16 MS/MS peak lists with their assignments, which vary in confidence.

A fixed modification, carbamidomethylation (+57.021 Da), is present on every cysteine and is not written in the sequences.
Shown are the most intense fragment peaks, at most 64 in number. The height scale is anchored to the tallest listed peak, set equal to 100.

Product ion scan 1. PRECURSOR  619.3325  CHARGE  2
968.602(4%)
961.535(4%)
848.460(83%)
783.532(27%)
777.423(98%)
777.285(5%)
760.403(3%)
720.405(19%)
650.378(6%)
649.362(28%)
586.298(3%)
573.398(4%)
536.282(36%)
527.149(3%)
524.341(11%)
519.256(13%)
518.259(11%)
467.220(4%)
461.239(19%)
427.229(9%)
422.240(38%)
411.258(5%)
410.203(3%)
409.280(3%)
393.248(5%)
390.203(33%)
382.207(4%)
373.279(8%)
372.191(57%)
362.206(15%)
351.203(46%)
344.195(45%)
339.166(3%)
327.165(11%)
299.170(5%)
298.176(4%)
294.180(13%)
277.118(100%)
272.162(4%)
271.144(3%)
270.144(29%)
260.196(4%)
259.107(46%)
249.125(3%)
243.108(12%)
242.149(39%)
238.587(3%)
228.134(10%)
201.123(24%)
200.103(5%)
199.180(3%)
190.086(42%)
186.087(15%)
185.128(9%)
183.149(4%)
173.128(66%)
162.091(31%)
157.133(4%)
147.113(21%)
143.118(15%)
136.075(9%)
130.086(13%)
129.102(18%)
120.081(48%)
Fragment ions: 147.11: y1, 294.18: y2, 351.20: y3, 422.24: y4, 536.28: y5, 649.36: y6, 720.41: y7, 777.42: y8, 848.46: y9, 190.09: b1, 277.12: b2, 390.20: b3, 461.24: b4, 518.26: b5, 129.10: y1-H2O, 130.09: y1-NH3, 519.26: y5-NH3, 760.40: y8-NH3, 259.11: b2-H2O, 372.19: b3-H2O, 162.09: a1, 249.13: a2, 362.21: a3, 157.13: internal LA-CO, 173.13: internal SL-CO, 185.13: internal LA, 186.09: internal NA, 200.10: internal AGA, 201.12: internal SL, 228.13: internal LN, 242.15: internal LAG, 243.11: internal NAG, 272.16: internal SLA, 299.17: internal ALN, 120.08: immonium F
Top hit: (+42.01)-FSLAGALNAGFK 0.99
Modified residues: acetylation on the N-terminus
Calculated mass: 1236.6503 Da
Matched intensity: 81%
Taxon: Homo sapiens

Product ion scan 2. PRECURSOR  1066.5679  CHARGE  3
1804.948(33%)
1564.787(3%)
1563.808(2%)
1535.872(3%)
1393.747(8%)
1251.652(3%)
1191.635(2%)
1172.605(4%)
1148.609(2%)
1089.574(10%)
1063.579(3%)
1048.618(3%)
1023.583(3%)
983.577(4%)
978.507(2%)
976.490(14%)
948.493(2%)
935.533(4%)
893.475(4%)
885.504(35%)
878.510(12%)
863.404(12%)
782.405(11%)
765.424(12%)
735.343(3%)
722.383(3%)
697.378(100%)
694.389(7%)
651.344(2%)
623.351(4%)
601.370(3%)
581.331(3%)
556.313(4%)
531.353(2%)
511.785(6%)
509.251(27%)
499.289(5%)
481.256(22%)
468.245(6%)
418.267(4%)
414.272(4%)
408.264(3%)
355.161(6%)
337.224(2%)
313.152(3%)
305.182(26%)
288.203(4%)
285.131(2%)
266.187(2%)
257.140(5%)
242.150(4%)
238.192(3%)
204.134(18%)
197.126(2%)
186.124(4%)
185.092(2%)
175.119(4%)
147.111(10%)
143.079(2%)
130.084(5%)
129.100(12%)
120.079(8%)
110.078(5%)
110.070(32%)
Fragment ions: 175.12: y1, 288.20: y2, 601.37: y5, 893.48: y7, 1063.58: y9, 1251.65: y11, 1563.81: y15, 782.41: y15++, 1804.95: y18, 1393.75: b12, 697.38: b12++, 242.15: internal AAV, 313.15: internal PSGA, 120.08: immonium F
Top hit: EVDLYTAKGLFRAAVPSGASTGIYEALELR 0.90
Modified residues: none
Calculated mass: 3196.6768 Da
Matched intensity: 34%
Taxon: Homo sapiens

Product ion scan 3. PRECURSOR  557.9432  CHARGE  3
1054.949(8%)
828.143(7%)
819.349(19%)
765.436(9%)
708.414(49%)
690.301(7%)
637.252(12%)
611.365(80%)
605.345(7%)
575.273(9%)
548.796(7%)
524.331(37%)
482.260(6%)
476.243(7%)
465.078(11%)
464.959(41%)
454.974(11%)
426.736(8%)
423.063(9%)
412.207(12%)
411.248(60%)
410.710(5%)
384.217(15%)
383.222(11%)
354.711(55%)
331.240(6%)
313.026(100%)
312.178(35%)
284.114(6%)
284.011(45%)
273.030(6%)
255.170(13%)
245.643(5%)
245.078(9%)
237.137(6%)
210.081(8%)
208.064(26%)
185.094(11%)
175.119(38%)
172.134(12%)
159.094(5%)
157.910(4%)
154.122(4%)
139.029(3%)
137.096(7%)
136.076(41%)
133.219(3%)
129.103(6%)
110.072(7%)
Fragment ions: 175.12: y1, 312.18: y2, 411.25: y3, 524.33: y4, 611.37: y5, 708.41: y6, 354.71: y6++, 765.44: y7, 383.22: y7++, 185.09: internal PS, 237.14: internal VH, 245.08: internal DE, 110.07: immonium H, 136.08: immonium Y
Top hit: (+43.01)-KQEYDEAGPSIVHR 0.99
Modified residues: carbamylation on the N-terminus
Calculated mass: 1670.8012 Da
Matched intensity: 49%

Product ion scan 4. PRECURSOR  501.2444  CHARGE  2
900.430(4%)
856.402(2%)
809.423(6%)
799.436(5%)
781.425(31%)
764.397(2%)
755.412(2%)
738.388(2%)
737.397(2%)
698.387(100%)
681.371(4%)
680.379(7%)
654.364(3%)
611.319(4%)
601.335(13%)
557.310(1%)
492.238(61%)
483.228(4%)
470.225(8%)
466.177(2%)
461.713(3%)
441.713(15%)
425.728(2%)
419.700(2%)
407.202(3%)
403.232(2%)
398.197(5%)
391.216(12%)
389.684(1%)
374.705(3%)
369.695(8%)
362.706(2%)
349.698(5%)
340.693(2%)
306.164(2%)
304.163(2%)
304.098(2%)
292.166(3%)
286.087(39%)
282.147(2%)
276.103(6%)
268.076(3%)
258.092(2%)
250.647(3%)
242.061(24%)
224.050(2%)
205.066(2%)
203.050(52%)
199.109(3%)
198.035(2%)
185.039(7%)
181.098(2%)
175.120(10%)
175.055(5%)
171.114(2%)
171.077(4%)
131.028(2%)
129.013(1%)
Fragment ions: 175.12: y1, 304.16: y2, 403.23: y3, 250.65: y4++, 601.34: y5, 698.39: y6, 349.70: y6++, 799.44: y7, 203.05: b1, 304.10: b2, 292.17: y5-H2O++, 680.38: y6-H2O, 340.69: y6-H2O++, 781.43: y7-H2O, 391.22: y7-H2O++, 286.09: b2-H2O, 175.06: a1, 276.10: a2, 492.24: prec-H2O++, 171.11: internal TP-CO, 181.10: internal TP-H2O, 199.11: internal TP
Top hit: (+42.01)-CTPTPVER 0.99
Modified residues: acetylation on the N-terminus
Calculated mass: 1000.4648 Da
Matched intensity: 72%
Taxon: Homo sapiens

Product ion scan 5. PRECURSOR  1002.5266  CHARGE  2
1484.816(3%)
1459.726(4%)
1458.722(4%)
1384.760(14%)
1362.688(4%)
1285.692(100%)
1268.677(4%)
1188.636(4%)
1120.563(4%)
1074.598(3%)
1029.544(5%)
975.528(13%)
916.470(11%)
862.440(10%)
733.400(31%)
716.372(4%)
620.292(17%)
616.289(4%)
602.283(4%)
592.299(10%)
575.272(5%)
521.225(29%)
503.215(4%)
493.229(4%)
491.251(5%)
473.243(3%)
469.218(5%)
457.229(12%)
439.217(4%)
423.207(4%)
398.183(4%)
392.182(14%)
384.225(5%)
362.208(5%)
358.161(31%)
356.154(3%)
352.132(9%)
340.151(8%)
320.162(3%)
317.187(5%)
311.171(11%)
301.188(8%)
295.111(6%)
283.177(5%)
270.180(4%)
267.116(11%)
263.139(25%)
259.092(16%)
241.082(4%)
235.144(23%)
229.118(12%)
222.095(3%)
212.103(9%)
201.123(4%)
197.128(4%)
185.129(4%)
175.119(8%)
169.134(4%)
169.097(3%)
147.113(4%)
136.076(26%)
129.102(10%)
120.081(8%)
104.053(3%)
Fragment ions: 175.12: y1, 733.40: y7, 862.44: y8, 975.53: y9, 1074.60: y10, 1188.64: y11, 1285.69: y12, 1384.76: y13, 263.14: b2, 392.18: b3, 521.23: b4, 620.29: b5, 716.37: y7-NH3, 503.22: b4-H2O, 602.28: b5-H2O, 235.14: a2, 493.23: a4, 592.30: a5, 169.13: internal VP-CO, 197.13: internal VP, 201.12: internal VE-CO, 212.10: internal PN, 229.12: internal VE, 241.08: internal EE-H2O, 259.09: internal EE, 311.17: internal VPN, 340.15: internal VEE-H2O, 358.16: internal VEE, 457.23: internal VEEV, 120.08: immonium F, 136.08: immonium Y
Top hit: YVEEVVPNVIEPSFGLGR 0.99
Modified residues: none
Calculated mass: 2003.0364 Da
Matched intensity: 74%
Taxon: Homo sapiens

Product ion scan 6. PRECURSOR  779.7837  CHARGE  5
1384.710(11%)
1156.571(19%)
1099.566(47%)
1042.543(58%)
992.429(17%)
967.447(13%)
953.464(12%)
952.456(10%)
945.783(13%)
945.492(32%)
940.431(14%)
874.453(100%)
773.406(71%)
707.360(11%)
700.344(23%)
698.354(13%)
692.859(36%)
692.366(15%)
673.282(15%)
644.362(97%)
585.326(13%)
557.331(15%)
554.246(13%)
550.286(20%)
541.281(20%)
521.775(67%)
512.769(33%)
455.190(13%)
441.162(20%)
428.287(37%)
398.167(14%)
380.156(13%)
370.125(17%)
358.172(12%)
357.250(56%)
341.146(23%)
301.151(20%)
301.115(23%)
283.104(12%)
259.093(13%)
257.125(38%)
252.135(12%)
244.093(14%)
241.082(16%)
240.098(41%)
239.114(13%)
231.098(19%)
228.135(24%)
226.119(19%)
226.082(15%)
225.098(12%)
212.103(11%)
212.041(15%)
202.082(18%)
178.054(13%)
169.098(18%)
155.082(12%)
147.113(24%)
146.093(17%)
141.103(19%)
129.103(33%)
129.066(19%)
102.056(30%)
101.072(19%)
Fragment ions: 147.11: y1, 357.25: y3, 428.29: y4, 557.33: y5, 644.36: y6, 773.41: y7, 874.45: y8, 945.49: y9, 1042.54: y10, 521.78: y10++, 1099.57: y11, 550.29: y11++, 129.10: y1-H2O, 512.77: y10-H2O++, 541.28: y11-H2O++, 141.10: internal PA-CO, 155.08: internal GP, 169.10: internal PA, 226.08: internal NE-H2O, 226.12: internal GPA, 231.10: internal TE, 241.08: internal EE-H2O, 244.09: internal NE, 259.09: internal EE, 283.10: internal NEG-H2O, 301.12: internal NEG, 398.17: internal NEGP, 101.07: immonium Q, 102.06: immonium E
Top hit: (+42.01)-EATKEEEAIKEEVVKEPKDEAQNEGPATESEAPLK 0.90
Modified residues: acetylation on the N-terminus
Calculated mass: 3893.8906 Da
Matched intensity: 61%
Taxon: Homo sapiens

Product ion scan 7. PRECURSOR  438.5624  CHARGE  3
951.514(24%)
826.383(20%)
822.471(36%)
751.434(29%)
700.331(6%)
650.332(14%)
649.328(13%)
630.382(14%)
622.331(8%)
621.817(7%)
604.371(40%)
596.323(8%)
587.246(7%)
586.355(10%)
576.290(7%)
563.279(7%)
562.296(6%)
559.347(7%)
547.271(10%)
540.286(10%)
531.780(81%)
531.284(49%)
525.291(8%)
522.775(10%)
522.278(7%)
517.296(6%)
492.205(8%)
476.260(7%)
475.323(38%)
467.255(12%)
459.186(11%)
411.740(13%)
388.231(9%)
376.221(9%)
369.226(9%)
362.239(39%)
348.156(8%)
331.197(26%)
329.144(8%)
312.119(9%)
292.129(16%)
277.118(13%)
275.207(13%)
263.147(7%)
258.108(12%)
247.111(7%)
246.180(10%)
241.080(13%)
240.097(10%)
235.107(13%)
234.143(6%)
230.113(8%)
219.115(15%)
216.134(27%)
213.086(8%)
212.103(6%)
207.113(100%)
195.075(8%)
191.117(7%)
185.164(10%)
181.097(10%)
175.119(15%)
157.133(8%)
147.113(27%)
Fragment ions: 147.11: y1, 275.21: y2, 362.24: y3, 475.32: y4, 604.37: y5, 751.43: y6, 376.22: y6++, 822.47: y7, 411.74: y7++, 951.51: y8, 476.26: y8++, 540.29: y9++, 621.82: y10++, 235.11: b2, 492.21: b4, 586.36: y5-H2O, 467.26: y8-H2O++, 531.28: y9-H2O++, 531.78: y9-NH3++, 207.11: a2, 191.12: internal AF-CO, 216.13: internal SK, 219.12: internal AF, 230.11: internal QE-CO, 240.10: internal QE-H2O, 258.11: internal QE, 277.12: internal FE, 292.13: internal YQ, 329.14: internal QEA, 348.16: internal EAF
Top hit: AYQEAFEISKK 0.99
Modified residues: none
Calculated mass: 1312.6663 Da
Matched intensity: 68%

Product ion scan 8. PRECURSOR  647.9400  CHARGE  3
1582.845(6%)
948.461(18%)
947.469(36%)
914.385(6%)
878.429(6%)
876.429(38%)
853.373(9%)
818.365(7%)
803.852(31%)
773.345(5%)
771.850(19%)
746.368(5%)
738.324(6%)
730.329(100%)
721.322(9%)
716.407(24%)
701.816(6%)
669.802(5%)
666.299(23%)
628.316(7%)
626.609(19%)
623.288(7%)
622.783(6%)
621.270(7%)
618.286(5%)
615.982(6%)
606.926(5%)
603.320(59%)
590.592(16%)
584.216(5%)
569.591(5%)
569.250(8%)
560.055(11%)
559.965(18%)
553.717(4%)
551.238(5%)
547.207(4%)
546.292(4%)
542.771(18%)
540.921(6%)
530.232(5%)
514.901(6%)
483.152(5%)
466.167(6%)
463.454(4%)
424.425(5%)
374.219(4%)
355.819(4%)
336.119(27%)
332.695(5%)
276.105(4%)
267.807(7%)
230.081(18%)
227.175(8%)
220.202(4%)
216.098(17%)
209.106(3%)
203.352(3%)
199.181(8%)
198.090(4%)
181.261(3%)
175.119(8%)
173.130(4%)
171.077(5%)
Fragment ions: 175.12: y1, 546.29: y5, 603.32: y6, 716.41: y7, 876.43: y8, 947.47: y9, 542.77: y10++, 622.78: y11++, 666.30: y12++, 701.82: y13++, 730.33: y14++, 803.85: y15++, 590.59: y16+++, 336.12: b3, 483.15: b4, 721.32: y14-H2O++, 771.85: y15-CH4SO++, 216.10: internal TN, 623.29: y11++ isotope
Top hit: GDYM(+15.99)GASCHACIGGTNVR 0.99
Modified residues: oxidation on M4
Calculated mass: 1940.7928 Da
Matched intensity: 60%
Taxon: Homo sapiens

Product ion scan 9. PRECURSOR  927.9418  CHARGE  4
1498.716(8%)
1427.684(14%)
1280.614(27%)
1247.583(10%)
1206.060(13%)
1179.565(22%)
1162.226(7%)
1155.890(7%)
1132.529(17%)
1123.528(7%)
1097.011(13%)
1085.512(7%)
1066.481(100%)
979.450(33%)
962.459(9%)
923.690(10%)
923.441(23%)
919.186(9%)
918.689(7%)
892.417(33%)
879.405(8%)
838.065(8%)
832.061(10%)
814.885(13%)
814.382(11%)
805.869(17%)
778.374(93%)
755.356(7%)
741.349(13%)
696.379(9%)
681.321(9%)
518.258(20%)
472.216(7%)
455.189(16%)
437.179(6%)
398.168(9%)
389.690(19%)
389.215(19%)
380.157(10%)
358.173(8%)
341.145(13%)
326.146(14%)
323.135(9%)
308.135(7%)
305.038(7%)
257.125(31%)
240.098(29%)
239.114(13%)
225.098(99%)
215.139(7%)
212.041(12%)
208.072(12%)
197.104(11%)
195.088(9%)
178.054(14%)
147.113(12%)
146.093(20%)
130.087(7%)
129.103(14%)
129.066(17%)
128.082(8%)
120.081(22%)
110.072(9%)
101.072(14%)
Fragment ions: 147.11: y1, 389.22: y3, 518.26: y4, 681.32: y5, 778.37: y6, 389.69: y6++, 892.42: y7, 979.45: y8, 1066.48: y9, 1179.57: y10, 1280.61: y11, 1427.68: y12, 1498.72: y13, 129.10: y1-H2O, 130.09: y1-NH3, 741.35: y13-NH3++, 923.44: prec-H2O++++, 923.69: prec-NH3++++, 197.10: internal SH-CO, 215.14: internal TI, 225.10: internal SH, 239.11: internal HT, 308.14: internal SHT-H2O, 326.15: internal SHT, 101.07: immonium Q, 110.07: immonium H, 120.08: immonium F
Top hit: ESQKSHTITRPLESDEDEKAFTISSNPYENQK 0.90
Modified residues: none
Calculated mass: 3707.7551 Da
Matched intensity: 61%
Taxon: Homo sapiens

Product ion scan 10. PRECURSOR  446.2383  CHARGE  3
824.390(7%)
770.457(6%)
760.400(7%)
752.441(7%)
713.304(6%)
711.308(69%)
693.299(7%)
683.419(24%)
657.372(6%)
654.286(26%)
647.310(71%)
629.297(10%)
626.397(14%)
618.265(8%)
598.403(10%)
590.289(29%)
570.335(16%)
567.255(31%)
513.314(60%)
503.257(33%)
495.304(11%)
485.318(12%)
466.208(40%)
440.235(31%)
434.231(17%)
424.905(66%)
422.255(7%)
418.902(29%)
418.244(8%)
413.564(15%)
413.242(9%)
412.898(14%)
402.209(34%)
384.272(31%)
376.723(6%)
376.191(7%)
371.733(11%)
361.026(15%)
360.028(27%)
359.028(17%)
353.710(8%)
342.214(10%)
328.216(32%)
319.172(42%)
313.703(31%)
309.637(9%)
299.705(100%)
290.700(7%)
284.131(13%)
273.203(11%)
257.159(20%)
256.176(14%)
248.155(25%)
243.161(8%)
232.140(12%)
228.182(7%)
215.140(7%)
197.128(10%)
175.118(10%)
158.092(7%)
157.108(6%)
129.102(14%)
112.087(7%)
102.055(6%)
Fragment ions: 175.12: y1, 232.14: y2, 319.17: y3, 466.21: y4, 567.26: y5, 284.13: y5++, 654.29: y6, 711.31: y7, 824.39: y8, 256.18: b2, 384.27: b3, 513.31: b4, 257.16: b4++, 626.40: b5, 313.70: b5++, 683.42: b6, 342.21: b6++, 770.46: b7, 157.11: y1-H2O, 158.09: y1-NH3, 402.21: y4-CH4SO, 503.26: y5-CH4SO, 590.29: y6-CH4SO, 647.31: y7-CH4SO, 693.30: y7-H2O, 495.30: b4-H2O, 248.16: b4-H2O++, 752.44: b7-H2O, 376.72: b7-H2O++, 228.18: a2, 485.32: a4, 598.40: a5, 424.91: prec-CH4SO+++, 440.24: prec-H2O+++, 102.06: immonium E, 112.09: immonium R-NH3
Top hit: RVKEIGSTM(+15.99)SGR 0.99
Modified residues: oxidation on M9
Calculated mass: 1335.6929 Da
Matched intensity: 66%
Taxon: Homo sapiens

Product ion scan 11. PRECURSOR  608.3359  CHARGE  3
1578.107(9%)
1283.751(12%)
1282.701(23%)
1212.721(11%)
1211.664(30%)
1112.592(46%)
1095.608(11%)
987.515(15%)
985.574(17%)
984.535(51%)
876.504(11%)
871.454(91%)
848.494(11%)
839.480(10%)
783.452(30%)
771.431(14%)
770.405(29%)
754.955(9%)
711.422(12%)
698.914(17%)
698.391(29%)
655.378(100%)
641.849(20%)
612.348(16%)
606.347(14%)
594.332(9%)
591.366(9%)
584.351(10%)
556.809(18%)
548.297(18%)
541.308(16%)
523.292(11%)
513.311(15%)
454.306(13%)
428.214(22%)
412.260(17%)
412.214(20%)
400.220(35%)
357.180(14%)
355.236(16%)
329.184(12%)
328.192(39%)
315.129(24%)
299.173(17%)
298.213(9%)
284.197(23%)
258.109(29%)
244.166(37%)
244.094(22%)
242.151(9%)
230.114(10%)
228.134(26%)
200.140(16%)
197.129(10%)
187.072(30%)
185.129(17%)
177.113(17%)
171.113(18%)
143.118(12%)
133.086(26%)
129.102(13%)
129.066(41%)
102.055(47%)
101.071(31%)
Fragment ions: 244.17: y2, 655.38: y6, 328.19: y6++, 770.41: y7, 871.45: y8, 984.54: y9, 1112.59: y10, 1211.66: y11, 1282.70: y12, 641.85: y12++, 698.39: y13++, 783.45: y15++, 129.07: b2, 258.11: b3, 315.13: b4, 428.21: b5, 129.10: y1-H2O, 355.24: y3-NH3, 412.26: y4-NH3, 523.29: b6-H2O, 594.33: b7-H2O, 101.07: a2, 230.11: a3, 400.22: a5, 143.12: internal GL-CO, 171.11: internal GL, 185.13: internal LA, 187.07: internal GE, 200.14: internal VQ-CO, 228.13: internal VQ, 242.15: internal QI, 244.09: internal GEG, 284.20: internal GLL, 298.21: internal LLA, 299.17: internal AVQ, 102.06: immonium E
Top hit: AGEGLLAVQITDPEGKPK 0.99
Modified residues: none
Calculated mass: 1821.9836 Da
Matched intensity: 73%
Taxon: Homo sapiens

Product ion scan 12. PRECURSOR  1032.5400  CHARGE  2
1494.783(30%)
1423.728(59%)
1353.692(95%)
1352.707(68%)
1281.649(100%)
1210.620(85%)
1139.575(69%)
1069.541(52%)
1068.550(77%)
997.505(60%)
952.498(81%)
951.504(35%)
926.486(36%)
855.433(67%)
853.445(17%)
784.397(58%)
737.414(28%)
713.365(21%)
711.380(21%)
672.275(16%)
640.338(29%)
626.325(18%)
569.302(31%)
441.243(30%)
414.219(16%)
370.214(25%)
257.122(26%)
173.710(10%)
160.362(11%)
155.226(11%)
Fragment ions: 784.40: y9, 855.43: y10, 926.49: y11, 997.51: y12, 1068.55: y13, 1139.58: y14, 1210.62: y15, 1281.65: y16, 1352.71: y17, 1423.73: y18, 1494.78: y19, 711.38: b8, 853.45: b10, 569.30: b14++, 640.34: b16++, 370.21: internal RAAA
Top hit: AQRAAAAAAAAAAAAASVGGTIPGP via the M+1 peak 0.90
Modified residues: none
Calculated mass: 2062.0919 Da
Matched intensity: 65%
Taxon: Homo sapiens

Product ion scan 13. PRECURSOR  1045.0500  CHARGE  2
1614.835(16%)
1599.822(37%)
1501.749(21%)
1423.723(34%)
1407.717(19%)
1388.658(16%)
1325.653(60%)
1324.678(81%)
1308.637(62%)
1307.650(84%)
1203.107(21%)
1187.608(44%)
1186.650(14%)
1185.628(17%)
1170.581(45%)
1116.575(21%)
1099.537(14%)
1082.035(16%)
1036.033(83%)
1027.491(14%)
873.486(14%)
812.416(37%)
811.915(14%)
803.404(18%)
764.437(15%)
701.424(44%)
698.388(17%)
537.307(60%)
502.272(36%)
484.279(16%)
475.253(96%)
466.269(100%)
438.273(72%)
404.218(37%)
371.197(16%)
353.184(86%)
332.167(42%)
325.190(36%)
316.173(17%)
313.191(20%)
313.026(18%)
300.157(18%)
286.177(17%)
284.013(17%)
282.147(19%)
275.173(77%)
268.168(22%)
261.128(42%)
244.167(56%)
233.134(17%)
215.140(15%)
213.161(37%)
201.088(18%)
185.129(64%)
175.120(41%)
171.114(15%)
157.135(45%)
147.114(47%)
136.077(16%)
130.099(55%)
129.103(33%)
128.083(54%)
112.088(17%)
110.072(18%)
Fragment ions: 147.11: y1, 275.17: y2, 185.13: b2, 313.19: b3, 129.10: y1-H2O, 1116.58: b10-H2O, 157.14: a2, 1036.03: prec-H2O++, 110.07: immonium H, 112.09: immonium R-NH3
Top hit: LAQEEAQHRARQAEPVQK 0.60; something unlisted 0.40

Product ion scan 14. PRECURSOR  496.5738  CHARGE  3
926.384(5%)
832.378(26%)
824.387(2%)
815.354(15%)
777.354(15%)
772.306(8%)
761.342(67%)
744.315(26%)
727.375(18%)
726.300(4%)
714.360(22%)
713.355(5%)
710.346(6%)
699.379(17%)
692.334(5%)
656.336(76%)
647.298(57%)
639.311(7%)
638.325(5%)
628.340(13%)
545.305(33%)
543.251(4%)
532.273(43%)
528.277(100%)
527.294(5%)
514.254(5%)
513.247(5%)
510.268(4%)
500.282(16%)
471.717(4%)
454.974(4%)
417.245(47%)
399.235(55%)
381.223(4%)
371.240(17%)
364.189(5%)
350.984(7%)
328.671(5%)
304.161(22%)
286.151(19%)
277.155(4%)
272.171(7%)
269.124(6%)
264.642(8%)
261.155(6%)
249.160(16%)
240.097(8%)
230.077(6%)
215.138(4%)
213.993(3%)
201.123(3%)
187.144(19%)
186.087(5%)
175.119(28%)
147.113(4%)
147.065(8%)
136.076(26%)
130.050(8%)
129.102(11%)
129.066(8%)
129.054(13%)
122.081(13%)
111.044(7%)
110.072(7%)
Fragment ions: 175.12: y1, 304.16: y2, 417.25: y3, 532.27: y4, 647.30: y5, 761.34: y6, 832.38: y7, 286.15: b2, 399.24: b3, 528.28: b4, 264.64: b4++, 656.34: b5, 328.67: b5++, 727.38: b6, 364.19: b6++, 744.32: y6-NH3, 815.35: y7-NH3, 471.72: y8-H2O++, 269.12: b2-NH3, 381.22: b3-H2O, 510.27: b4-H2O, 638.33: b5-H2O, 639.31: b5-NH3, 710.35: b6-NH3, 824.39: b7-NH3, 371.24: a3, 500.28: a4, 628.34: a5, 699.38: a6, 186.09: internal AN, 230.08: internal ND
Top hit: RELEQANDDLER 0.99
Modified residues: none
Calculated mass: 1486.7012 Da
Matched intensity: 71%

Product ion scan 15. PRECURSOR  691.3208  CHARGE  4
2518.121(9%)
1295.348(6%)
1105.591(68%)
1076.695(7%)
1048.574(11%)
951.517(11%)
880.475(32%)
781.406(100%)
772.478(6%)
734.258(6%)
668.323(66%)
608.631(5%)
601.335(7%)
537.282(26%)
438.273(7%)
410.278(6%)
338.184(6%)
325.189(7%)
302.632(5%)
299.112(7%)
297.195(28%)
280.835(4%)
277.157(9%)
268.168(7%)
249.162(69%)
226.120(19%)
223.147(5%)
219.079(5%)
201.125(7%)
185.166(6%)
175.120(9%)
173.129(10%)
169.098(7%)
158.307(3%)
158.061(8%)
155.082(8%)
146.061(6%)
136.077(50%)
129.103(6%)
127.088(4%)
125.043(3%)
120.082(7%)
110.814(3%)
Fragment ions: 175.12: y1, 338.18: y2, 537.28: y4, 668.32: y5, 781.41: y6, 880.48: y7, 951.52: y8, 1048.57: y9, 1105.59: y10, 601.34: y11-NH3++, 127.09: internal GP-CO, 155.08: internal GP, 169.10: internal PA, 226.12: internal GPA, 249.16: internal YL-CO, 268.17: internal LGP, 277.16: internal YL, 325.19: internal GPAV, 136.08: immonium Y
Top hit: SCPSYWWNGDKYLGPAVLMQAYR 0.90
Modified residues: only the fixed ones
Calculated mass: 2761.2781 Da
Matched intensity: 76%
Taxon: Homo sapiens

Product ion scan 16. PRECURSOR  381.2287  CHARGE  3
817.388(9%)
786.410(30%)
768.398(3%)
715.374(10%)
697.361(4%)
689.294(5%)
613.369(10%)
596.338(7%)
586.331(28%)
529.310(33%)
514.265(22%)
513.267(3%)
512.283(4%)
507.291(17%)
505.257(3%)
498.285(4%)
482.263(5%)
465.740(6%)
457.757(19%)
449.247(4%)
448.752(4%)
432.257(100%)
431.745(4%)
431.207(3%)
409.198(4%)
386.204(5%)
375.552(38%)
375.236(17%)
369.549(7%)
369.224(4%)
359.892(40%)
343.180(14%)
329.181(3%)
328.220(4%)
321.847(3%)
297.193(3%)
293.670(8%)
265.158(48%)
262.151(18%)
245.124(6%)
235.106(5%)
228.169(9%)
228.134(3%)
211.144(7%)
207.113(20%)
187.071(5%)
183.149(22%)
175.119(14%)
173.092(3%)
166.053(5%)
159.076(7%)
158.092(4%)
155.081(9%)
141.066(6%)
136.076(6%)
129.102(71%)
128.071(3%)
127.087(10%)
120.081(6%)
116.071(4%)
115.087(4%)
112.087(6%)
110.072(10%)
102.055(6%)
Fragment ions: 175.12: y1, 262.15: y2, 375.24: y3, 432.26: y4, 529.31: y5, 265.16: y5++, 586.33: y6, 293.67: y6++, 715.37: y7, 786.41: y8, 457.76: y9++, 507.29: y10++, 228.17: b2, 613.37: b6, 158.09: y1-NH3, 245.12: y2-NH3, 512.28: y5-NH3, 697.36: y7-H2O, 768.40: y8-H2O, 448.75: y9-H2O++, 449.25: y9-NH3++, 498.29: y10-H2O++, 211.14: b2-NH3, 596.34: b6-NH3, 375.55: prec-NH3+++, 127.09: internal GP-CO, 155.08: internal GP, 159.08: internal EG-CO, 187.07: internal EG, 329.18: internal KAE, 386.20: internal KAEG, 102.06: immonium E, 112.09: immonium R-NH3
Top hit: KVKAEGPGLSR 0.99
Modified residues: none
Calculated mass: 1140.6615 Da
Matched intensity: 62%
Taxon: Homo sapiens

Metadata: The sample material stems from Homo sapiens. Fragmentation type: HCD.